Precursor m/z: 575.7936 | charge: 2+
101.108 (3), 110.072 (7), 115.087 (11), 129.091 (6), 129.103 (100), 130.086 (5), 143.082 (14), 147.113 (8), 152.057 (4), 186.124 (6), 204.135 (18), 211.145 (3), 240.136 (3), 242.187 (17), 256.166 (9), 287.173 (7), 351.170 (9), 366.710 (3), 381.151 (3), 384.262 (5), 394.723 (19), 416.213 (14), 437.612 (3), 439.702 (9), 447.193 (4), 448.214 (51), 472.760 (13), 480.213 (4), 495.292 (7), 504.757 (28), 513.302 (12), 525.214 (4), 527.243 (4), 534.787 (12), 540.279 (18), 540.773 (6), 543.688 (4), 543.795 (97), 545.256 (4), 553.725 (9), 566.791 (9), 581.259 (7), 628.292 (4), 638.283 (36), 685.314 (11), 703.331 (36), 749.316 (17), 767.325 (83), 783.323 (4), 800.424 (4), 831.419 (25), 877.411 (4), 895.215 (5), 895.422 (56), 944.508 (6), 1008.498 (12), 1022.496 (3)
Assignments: y1 +K at 147.113; y2 +G at 204.135; y3 +M[Oxidation] at 351.170; y4 +E at 480.213; y5 +T at 581.259; y6 +G at 638.283; y7 +E at 767.325; y8 +K at 895.422; y8²⁺ at 448.214; y9 +I at 1008.498; y9²⁺ at 504.757; y10²⁺ +A at 540.279; b2 +AA at 143.082; b3 +I at 256.166; b4 +K at 384.262; b5 +E at 513.302; b8 +GTE at 800.424; y1-H2O at 129.103; y1-NH3 at 130.086; y2-H2O at 186.124; y3-CH4SO at 287.173; y4-CH4SO at 416.213; y7-CH4SO at 703.331; y7-H2O at 749.316; y8-CH4SO at 831.419; y8-H2O at 877.411; y8-NH3²⁺ at 439.702; y9-CH4SO at 944.508; y9-CH4SO²⁺ at 472.760; b5-H2O at 495.292; a2 at 115.087; precursor-CH4SO²⁺ at 543.795; precursor-H2O²⁺ at 566.791; int. IK at 242.187; K immonium at 101.108
Best match: AAIKEGTEM[Oxidation]GK, very strong
Calculated mass: 1149.5700 Da | Mass error: +2.3 ppm | Bond coverage: 10 of 10 | Measured neutral mass: 1149.573 Da | Residues whose order the peaks leave open: none

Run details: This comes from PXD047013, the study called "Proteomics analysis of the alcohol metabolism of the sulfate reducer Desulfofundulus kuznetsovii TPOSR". Species: Desulfofundulus sp. TPOSR. Recorded for this sample: strain: TPOSR (DSM 110707); genome: GCF_011393055.1; material: cells; treatment: lactate (20 mM) as electron donor; time: mid-exponential phase. The protein sample was treated with trypsin for digestion. For these measurements the instrument was Orbitrap Exploris 480 and fragmentation was done by HCD.